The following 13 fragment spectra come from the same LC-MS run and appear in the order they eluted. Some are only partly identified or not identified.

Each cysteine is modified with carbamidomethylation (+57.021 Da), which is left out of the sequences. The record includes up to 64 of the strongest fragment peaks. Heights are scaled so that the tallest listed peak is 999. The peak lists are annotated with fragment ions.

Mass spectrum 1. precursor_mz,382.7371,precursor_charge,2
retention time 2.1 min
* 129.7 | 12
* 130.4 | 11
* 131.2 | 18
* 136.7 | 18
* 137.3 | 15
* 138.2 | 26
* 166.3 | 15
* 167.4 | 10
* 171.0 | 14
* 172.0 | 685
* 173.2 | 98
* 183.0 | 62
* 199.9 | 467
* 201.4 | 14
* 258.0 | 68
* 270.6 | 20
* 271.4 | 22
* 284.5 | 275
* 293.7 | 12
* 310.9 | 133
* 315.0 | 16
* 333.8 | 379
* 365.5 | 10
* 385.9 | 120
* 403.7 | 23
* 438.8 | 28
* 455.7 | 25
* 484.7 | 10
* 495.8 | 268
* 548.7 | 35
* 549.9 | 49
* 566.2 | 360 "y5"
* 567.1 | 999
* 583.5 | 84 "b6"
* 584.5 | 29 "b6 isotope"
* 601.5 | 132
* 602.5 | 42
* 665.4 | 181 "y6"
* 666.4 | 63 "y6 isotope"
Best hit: VVAGKKY
Match confidence: very likely
Organism: Homo sapiens
Precursor neutral mass: 763.460 Da
Cleavage: one end was not made by the enzyme

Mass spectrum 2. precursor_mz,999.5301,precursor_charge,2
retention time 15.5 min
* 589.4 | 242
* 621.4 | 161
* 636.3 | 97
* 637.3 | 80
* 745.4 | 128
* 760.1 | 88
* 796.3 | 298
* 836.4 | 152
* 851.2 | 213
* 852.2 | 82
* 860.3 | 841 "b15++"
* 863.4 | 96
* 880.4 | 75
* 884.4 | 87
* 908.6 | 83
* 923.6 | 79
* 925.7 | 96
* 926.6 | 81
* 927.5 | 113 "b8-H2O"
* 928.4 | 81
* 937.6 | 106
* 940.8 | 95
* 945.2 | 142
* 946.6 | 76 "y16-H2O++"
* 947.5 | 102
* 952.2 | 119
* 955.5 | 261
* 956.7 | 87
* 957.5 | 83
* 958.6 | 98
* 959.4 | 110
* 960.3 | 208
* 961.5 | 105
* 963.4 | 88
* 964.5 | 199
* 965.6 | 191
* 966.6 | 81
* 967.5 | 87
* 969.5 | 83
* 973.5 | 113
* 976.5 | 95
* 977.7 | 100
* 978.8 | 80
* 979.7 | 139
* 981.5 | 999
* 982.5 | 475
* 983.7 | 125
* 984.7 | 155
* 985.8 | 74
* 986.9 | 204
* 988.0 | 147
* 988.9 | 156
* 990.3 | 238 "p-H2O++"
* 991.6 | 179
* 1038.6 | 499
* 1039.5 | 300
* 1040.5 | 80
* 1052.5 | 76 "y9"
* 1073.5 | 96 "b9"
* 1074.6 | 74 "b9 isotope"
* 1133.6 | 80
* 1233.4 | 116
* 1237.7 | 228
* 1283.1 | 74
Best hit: SIKEKETEKSQSSKKPY as its M+1 isotope
Match confidence: long shot
Precursor neutral mass: 1997.046 Da (M+1 peak)

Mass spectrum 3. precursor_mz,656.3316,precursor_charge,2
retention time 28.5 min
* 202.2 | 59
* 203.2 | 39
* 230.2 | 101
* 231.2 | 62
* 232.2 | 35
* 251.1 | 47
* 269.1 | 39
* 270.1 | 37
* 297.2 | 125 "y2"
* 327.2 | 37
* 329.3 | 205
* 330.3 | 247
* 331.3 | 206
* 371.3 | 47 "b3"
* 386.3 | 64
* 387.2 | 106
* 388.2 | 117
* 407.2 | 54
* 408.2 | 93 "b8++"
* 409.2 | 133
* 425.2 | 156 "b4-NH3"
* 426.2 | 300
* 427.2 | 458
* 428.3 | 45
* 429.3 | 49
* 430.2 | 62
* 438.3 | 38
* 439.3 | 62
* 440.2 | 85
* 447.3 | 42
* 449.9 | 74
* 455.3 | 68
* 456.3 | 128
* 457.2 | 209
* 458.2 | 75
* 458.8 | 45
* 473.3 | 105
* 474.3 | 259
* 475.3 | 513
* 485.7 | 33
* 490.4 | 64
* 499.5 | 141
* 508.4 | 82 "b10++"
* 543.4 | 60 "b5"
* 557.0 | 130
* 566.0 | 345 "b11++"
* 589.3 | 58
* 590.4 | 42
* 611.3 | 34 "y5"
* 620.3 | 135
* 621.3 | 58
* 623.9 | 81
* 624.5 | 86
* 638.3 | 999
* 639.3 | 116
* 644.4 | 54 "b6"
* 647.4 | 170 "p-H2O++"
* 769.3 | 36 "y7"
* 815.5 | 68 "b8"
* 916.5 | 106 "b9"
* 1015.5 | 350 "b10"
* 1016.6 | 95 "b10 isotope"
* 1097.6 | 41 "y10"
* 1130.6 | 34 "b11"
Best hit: TIRATTGNTVN[Deamidated]Y
Match confidence: near certain
Organism: Homo sapiens
Precursor neutral mass: 1310.649 Da

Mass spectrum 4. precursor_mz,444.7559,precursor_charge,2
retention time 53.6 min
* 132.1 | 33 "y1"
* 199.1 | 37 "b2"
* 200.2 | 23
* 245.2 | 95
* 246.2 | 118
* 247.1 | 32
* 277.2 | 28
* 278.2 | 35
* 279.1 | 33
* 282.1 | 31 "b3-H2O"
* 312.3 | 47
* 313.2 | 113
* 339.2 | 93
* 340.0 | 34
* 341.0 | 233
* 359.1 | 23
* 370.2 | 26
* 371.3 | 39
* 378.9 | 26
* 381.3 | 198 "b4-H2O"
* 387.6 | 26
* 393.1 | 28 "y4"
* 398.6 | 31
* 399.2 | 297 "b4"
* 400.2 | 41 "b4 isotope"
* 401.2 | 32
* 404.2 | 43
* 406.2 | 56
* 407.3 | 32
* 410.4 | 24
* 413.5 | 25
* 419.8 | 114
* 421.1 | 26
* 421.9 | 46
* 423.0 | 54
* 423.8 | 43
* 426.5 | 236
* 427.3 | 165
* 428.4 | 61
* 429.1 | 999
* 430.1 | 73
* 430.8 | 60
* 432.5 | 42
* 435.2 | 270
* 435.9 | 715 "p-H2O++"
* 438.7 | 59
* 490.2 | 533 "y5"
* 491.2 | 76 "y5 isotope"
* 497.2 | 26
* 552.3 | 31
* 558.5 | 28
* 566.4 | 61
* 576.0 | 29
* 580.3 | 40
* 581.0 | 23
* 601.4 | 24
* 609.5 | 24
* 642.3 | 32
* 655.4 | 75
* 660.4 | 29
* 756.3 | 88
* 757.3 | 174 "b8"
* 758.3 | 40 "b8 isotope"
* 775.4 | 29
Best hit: VVTVPSSSL
Match confidence: near certain
Precursor neutral mass: 887.497 Da
Cleavage: one end was not made by the enzyme

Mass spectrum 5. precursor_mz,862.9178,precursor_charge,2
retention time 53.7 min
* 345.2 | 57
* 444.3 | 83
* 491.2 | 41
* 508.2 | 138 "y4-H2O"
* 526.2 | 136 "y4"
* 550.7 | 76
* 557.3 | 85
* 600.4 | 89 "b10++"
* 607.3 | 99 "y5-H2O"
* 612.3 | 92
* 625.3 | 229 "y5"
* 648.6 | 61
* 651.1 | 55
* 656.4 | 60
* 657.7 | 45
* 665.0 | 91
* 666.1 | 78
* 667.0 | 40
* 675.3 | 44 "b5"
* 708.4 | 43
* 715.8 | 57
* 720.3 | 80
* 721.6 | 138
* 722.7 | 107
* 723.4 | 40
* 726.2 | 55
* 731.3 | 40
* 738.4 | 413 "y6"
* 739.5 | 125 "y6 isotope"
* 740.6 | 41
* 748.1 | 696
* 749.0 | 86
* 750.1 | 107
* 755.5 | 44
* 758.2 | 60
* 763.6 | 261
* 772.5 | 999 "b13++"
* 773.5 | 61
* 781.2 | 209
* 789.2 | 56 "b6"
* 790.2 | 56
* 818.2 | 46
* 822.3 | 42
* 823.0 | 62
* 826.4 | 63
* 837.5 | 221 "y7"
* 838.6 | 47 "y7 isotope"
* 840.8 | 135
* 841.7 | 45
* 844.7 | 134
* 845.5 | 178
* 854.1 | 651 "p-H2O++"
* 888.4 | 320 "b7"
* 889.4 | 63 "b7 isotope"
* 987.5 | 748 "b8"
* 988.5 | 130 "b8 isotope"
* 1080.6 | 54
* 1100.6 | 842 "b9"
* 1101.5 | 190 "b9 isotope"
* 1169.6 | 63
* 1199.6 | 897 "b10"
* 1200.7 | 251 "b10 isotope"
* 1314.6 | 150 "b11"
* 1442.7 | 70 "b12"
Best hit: RQTCENVVIVN[Deamidated]QTY
Match confidence: near certain
Organism: Homo sapiens
Precursor neutral mass: 1723.821 Da

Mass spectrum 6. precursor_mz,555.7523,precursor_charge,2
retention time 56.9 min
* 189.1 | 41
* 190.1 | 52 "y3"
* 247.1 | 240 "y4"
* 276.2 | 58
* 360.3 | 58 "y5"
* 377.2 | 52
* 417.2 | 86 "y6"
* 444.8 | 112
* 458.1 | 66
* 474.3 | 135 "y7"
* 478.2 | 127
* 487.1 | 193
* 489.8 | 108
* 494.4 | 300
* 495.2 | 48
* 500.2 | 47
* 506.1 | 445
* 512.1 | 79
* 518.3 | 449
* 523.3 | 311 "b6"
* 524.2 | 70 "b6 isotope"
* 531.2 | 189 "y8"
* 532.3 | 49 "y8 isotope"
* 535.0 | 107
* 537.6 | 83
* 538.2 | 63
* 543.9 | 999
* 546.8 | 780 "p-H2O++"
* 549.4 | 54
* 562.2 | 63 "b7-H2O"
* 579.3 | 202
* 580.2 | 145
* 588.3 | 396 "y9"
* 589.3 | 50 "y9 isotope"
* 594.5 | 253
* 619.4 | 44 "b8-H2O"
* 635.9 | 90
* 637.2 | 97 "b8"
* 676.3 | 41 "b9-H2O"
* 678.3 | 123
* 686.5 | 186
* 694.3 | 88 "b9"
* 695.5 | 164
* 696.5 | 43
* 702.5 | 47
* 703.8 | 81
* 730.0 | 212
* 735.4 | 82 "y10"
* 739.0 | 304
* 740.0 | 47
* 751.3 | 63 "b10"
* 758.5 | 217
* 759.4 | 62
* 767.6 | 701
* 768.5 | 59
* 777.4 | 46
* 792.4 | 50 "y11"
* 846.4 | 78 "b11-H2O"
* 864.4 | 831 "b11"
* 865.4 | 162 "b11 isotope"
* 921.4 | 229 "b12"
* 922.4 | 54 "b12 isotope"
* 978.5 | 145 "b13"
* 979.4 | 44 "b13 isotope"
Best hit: FGGGGFGGGGIGGGG
Match confidence: very likely
Precursor neutral mass: 1109.490 Da

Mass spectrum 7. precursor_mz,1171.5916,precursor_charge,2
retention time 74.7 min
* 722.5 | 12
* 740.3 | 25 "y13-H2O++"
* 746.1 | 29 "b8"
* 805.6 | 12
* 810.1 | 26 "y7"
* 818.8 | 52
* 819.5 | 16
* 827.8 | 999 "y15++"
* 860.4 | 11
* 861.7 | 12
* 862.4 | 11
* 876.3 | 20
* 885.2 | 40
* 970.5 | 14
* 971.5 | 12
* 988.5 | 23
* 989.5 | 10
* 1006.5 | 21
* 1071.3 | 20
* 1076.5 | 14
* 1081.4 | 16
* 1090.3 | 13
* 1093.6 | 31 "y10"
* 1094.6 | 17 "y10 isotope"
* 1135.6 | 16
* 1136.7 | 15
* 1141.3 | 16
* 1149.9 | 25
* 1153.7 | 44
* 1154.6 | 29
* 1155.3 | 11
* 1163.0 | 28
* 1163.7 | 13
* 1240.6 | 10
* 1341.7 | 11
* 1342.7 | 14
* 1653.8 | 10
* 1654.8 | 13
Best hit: NSGTLTN[Deamidated]GVRTFPSVRQSSGLY
Match confidence: very likely
Precursor neutral mass: 2341.169 Da

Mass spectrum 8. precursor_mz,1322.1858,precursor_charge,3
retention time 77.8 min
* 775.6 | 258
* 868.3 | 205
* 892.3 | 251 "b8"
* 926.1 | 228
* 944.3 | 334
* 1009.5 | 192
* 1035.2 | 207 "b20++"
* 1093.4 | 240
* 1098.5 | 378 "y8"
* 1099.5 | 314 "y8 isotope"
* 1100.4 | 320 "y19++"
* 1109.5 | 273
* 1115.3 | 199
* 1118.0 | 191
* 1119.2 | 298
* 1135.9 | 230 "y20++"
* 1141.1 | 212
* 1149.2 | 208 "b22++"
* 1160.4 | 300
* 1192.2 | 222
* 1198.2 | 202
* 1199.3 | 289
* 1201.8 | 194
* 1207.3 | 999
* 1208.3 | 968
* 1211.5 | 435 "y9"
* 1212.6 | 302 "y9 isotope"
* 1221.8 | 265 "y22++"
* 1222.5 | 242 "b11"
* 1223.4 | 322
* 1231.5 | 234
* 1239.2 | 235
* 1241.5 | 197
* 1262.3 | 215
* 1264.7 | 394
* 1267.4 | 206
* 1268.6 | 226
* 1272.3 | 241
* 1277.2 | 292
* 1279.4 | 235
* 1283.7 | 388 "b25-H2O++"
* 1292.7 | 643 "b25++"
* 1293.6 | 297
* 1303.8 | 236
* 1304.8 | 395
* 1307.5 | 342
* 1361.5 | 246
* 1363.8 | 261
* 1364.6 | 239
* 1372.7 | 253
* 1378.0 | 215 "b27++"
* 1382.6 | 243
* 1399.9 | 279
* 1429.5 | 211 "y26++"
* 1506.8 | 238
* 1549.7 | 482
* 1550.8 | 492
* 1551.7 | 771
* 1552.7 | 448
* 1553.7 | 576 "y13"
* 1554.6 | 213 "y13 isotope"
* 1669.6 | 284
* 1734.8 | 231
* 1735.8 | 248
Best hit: NHNPDQADTDNN[Deamidated]GEGDACAADIDGDGILNERDNCQY
Match confidence: long shot
Alternatives: NHNPDQADTDNNGEGDACAADIDGDGILNERDN[Deamidated]CQY [long shot]; NHNPDQADTDNNGEGDACAADIDGDGILN[Deamidated]ERDNCQY [long shot]; NHNPDQADTDN[Deamidated]NGEGDACAADIDGDGILNERDNCQY [long shot]
The site of the modification is ambiguous.
Precursor neutral mass: 3963.536 Da

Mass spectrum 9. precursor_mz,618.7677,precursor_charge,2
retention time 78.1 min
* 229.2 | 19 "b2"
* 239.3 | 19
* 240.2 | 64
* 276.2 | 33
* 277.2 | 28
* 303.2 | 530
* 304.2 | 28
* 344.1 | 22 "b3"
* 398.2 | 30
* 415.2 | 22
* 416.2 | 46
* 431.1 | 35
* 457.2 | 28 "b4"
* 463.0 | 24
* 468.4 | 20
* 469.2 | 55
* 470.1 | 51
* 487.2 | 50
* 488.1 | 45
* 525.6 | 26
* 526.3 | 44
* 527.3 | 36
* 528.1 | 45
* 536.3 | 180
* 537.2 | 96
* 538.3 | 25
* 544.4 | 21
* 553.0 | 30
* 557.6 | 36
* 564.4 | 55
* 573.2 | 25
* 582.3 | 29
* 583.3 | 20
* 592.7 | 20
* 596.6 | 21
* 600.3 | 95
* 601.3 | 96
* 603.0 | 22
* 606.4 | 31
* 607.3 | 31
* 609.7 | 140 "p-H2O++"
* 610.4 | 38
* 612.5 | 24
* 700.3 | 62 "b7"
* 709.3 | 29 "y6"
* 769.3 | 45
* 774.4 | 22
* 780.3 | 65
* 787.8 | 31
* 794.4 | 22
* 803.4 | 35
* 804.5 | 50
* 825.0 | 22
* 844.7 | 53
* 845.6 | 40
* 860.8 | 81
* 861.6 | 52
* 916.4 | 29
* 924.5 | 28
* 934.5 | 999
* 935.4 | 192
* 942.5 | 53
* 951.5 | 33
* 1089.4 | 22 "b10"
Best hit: DIDIAGDPEYE
Match confidence: likely
Precursor neutral mass: 1235.521 Da

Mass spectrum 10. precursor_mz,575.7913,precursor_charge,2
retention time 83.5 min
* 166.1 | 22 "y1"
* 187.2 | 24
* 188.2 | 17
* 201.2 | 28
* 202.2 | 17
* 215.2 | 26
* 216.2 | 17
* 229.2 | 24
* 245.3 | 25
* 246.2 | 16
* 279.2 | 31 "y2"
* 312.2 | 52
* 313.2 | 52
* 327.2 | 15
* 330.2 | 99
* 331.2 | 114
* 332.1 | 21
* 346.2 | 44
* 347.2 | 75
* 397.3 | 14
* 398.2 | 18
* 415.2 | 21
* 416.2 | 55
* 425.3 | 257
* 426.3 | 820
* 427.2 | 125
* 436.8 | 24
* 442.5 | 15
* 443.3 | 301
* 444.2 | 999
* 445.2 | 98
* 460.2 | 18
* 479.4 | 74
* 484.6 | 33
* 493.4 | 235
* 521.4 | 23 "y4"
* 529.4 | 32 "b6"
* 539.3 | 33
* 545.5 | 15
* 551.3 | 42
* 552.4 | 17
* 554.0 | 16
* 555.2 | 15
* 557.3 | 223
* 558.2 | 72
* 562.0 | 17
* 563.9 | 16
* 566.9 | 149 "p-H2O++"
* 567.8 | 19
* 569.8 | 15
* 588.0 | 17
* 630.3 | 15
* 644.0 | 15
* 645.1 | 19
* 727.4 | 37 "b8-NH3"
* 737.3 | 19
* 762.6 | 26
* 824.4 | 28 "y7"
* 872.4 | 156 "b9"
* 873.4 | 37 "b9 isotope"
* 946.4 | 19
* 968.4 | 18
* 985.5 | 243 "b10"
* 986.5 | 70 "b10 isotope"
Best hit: VGGISDTNQIF
Match confidence: very likely
Precursor neutral mass: 1149.568 Da
Cleavage: one end was not made by the enzyme

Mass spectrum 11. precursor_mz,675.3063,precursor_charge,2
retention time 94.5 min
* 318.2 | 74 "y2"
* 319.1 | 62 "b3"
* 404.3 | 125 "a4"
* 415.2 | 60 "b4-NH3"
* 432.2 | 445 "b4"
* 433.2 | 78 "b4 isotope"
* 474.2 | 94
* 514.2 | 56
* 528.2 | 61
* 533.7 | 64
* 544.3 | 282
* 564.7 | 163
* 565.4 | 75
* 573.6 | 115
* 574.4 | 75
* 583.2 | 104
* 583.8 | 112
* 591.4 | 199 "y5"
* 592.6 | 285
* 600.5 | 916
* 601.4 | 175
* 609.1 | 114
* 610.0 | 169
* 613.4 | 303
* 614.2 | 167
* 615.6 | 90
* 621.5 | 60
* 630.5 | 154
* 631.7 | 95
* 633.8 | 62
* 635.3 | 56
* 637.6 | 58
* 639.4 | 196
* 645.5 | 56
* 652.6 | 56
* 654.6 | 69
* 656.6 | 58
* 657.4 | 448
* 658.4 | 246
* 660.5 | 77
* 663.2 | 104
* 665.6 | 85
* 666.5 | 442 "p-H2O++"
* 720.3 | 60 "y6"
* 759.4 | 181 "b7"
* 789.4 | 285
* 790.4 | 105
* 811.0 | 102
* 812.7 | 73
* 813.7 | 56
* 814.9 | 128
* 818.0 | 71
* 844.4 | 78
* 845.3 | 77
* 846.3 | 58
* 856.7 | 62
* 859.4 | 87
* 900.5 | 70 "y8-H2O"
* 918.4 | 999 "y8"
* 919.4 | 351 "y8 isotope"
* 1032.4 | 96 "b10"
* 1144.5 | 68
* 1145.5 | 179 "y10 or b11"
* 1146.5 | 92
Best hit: GM[Oxidation]NLPTESGELW
Match confidence: near certain
Precursor neutral mass: 1348.598 Da
Cleavage: one end was not made by the enzyme

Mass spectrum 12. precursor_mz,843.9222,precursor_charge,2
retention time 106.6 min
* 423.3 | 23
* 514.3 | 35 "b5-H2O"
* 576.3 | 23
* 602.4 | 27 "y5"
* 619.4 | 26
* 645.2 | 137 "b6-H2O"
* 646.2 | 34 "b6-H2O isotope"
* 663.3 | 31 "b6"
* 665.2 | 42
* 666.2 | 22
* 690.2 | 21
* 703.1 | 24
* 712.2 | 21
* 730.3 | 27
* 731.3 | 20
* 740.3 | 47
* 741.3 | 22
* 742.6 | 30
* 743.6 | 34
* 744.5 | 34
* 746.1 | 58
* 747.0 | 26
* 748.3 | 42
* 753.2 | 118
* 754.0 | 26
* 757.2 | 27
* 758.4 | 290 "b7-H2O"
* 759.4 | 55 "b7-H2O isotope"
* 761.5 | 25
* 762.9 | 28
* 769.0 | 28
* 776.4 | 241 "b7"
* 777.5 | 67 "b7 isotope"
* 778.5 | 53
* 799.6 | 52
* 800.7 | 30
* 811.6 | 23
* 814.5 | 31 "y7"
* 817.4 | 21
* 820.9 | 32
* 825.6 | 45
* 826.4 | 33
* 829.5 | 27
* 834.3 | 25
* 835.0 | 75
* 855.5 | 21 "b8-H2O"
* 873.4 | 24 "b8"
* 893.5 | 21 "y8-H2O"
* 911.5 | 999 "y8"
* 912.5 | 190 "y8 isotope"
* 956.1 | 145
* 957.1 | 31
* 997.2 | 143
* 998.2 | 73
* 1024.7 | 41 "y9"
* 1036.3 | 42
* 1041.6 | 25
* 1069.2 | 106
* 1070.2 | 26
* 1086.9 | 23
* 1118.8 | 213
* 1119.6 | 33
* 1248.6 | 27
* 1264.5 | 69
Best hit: SITDDMIPPDSNIRL
Match confidence: near certain
Organism: Homo sapiens
Precursor neutral mass: 1685.830 Da

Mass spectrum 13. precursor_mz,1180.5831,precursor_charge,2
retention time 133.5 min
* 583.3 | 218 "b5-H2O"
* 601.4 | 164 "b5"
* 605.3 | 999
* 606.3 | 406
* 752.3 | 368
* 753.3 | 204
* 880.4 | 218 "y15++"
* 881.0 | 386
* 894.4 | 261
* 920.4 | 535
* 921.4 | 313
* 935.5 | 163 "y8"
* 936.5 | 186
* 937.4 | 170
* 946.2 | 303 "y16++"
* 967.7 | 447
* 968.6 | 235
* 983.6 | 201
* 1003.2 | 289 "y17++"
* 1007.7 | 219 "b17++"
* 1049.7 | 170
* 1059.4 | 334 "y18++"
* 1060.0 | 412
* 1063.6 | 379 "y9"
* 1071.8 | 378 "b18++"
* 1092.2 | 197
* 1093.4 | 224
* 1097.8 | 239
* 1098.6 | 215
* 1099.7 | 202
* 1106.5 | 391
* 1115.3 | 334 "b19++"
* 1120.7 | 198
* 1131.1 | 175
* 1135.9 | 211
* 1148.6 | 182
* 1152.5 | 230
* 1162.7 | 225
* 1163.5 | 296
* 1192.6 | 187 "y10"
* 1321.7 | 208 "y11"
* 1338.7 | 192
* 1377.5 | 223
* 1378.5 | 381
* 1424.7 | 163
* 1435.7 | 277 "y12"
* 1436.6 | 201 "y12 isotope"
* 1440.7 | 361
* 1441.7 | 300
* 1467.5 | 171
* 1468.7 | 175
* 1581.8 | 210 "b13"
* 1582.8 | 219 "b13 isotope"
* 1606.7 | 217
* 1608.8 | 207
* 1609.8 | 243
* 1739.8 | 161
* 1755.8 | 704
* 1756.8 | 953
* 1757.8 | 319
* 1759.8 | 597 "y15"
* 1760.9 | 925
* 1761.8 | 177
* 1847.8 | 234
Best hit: EILNMPNLNEEQRN[Deamidated]GFIQSL
Match confidence: very likely
Organism: Staphylococcus aureus
Precursor neutral mass: 2359.152 Da

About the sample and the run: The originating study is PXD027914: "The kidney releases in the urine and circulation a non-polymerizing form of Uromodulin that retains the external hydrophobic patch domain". The material is from Homo sapiens. Sample details: method: Orbitrap Fusion Lumos, chymotrypsin digest, CID. Protein cleavage by chymotrypsin. For these spectra the fragmentation method was CID. Expect fragment mass errors of up to 0.5 m/z.